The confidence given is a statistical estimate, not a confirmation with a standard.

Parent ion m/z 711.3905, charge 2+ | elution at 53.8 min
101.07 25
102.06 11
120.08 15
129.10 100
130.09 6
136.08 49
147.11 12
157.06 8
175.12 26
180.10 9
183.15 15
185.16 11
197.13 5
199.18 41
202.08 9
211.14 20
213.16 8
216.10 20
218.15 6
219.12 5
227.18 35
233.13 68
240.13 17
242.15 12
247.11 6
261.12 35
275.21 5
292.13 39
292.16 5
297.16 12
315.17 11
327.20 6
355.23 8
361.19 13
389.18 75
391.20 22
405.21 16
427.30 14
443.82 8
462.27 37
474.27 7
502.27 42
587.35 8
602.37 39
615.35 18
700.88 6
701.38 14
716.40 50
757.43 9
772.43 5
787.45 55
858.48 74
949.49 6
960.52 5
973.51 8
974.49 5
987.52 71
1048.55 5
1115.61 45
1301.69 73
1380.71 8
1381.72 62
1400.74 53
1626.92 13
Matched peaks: 102.06 (imm. E) | 120.08 (imm. F) | 129.10 (y_1-18) | 130.09 (y_1-17) | 147.11 (y_1) | 199.18 (a_2) | 218.15 (y_2) | 227.18 (b_2) | 462.27 (y_4) | 615.35 (y_6-17) | 949.49 (y_9) | 960.52 (b_9) | 1048.55 (y_10)
Top hit: ILM[Oxidation]VTSEAVPFAK
ID confidence: 0.90
Mods: oxidation on M3
Formula: C65H108N14O19S
Calculated mass: 1420.7636 Da
Error: +2.0 ppm
Order not shown by the fragments: T5-V9, P10-F11
Probably co-isolated: IPYQLIVGEKEAANGSLAVR [z=3] - 175.12 (y_1) | 211.14 (b_2) | 502.27 (b_4) | 602.37 (y_6) | 716.40 (y_7) | 787.45 (y_8) | 858.48 (y_9) | 987.52 (y_10) | 1301.69 (y_13) | 1400.74 (y_14) | 1626.92 (y_16)

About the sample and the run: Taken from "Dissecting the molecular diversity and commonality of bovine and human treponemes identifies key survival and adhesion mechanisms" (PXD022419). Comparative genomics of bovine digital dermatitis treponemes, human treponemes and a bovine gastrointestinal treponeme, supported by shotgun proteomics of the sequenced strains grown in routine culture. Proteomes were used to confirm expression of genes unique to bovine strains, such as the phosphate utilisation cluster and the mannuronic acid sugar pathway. Conditions of this sample: material: cell pellet. Digestion of the proteins employed trypsin. Source instrument: Q Exactive.